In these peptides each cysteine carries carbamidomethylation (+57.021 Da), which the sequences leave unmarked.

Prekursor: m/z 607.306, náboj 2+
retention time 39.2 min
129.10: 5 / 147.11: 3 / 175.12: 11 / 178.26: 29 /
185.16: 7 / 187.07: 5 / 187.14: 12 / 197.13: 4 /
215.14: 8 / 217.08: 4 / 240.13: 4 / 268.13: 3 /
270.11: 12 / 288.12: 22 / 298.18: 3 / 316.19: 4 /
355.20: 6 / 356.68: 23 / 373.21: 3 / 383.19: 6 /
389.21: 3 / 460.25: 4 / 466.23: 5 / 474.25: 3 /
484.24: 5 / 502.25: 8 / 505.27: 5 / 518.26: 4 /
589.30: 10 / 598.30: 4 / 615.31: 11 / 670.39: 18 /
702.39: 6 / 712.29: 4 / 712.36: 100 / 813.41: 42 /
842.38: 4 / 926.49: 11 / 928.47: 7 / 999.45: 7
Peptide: ADTLTPPEVDR (0.99)
Elemental formula: C51H84N14O20
Calculated monoisotopic mass: 1212.5986 Da
Bonds covered: 7 of 10
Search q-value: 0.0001
Source protein: Septin 4 (SEPTIN4, A0A2I3MU17)
Residues: 808-818
Observed mass: 1212.597 Da
Peak assignments:
* 175.12 = y1
* 389.21 = y3
* 615.31 = y5
* 712.36 = y6
* 356.68 = y6++
* 813.41 = y7
* 926.49 = y8
* 187.07 = b2
* 288.12 = b3
* 502.25 = b5
* 505.27 = y9-H2O++
* 270.11 = b3-H2O
* 383.19 = b4-H2O
* 484.24 = b5-H2O
* 474.25 = a5
* 598.30 = p-H2O++
* 187.14 = TL-CO internal
* 197.13 = TL-H2O internal
* 215.14 = TL internal
* 217.08 = DT internal
* 298.18 = TLT-H2O internal
* 316.19 = TLT internal

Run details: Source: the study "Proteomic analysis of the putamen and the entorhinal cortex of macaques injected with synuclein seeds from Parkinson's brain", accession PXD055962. Protease for the digest: trypsin. The spectra come from Orbitrap Fusion Lumos, and fragmentation was by HCD.